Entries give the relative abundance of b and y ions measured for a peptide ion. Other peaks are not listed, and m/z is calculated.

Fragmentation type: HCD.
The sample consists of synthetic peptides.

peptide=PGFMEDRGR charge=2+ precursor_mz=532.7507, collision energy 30
388.242 : 1000 <y3>
677.260 : 955 <b6>
155.081 : 758 <b2>
175.119 : 729 <y1>
302.150 : 644 <b3>
484.224 : 511 <y8(2+)>
232.140 : 392 <y2>
455.714 : 313 <y7(2+)>
890.383 : 283 <b8>
763.352 : 135 <y6>

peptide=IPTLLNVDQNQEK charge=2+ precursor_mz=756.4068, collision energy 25
699.865 : 1000 <y12(2+)>
974.454 : 418 <y8>
1087.538 : 288 <y9>
761.342 : 259 <y6>
425.276 : 230 <b4>
1301.670 : 186 <y11>
312.192 : 164 <b3>
860.411 : 136 <y7>
538.360 : 130 <b5>
646.315 : 118 <y5>
1200.622 : 110 <y10>
211.144 : 88 <b2>
751.471 : 70 <b7>
866.498 : 67 <b8>
652.403 : 64 <b6>
518.257 : 50 <y4>
147.113 : 46 <y1>
276.155 : 45 <y2>
1398.722 : 37 <y12>
651.338 : 30 <y11(2+)>
1365.701 : 29 <b12>
404.214 : 22 <y3>
994.557 : 17 <b9>
1236.658 : 16 <b11>
600.815 : 15 <y10(2+)>
544.273 : 14 <y9(2+)>
1108.600 : 14 <b10>
487.731 : 3 <y8(2+)>

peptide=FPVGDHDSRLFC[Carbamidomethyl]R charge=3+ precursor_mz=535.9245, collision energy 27
681.323 : 1000 <y11(2+)>
419.721 : 818 <y6(2+)>
631.788 : 785 <y10(2+)>
729.849 : 403 <y12(2+)>
545.764 : 214 <y8(2+)>
245.128 : 160 <b2>
768.331 : 137 <b7>
175.119 : 100 <y1>
603.278 : 79 <y9(2+)>
636.312 : 43 <b11(2+)>
516.245 : 36 <b5>
344.197 : 35 <b3>
477.235 : 26 <y7(2+)>